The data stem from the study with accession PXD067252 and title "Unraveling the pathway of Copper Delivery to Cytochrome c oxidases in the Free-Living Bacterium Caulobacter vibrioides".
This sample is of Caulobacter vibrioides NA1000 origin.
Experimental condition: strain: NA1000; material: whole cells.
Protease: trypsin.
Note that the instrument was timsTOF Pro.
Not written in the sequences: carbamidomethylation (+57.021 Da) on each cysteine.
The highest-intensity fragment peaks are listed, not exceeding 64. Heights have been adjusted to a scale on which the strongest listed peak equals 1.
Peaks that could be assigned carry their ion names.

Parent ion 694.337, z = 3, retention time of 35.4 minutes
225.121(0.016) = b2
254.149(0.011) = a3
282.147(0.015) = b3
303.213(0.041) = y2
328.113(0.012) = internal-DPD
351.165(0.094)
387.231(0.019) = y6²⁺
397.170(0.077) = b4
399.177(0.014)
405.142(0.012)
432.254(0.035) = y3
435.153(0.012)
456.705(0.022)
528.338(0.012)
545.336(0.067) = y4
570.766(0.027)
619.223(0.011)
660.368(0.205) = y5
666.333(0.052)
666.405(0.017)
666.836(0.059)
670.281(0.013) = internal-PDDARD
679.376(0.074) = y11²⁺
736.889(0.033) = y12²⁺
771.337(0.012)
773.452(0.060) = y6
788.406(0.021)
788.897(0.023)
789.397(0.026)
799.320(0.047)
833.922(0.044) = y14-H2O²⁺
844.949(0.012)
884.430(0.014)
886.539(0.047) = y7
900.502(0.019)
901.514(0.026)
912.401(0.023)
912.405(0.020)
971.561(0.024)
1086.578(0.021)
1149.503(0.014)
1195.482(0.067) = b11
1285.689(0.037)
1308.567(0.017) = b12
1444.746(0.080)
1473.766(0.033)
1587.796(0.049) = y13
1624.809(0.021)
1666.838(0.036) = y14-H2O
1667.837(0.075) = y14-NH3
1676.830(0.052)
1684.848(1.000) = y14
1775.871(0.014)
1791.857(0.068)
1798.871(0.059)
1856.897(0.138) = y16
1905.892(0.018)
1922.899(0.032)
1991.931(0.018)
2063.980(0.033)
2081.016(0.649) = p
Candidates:
1. (-18.01)-ELGDPDDARDELIDLEKR, low, 40%
Observed mass: 2079.989 Da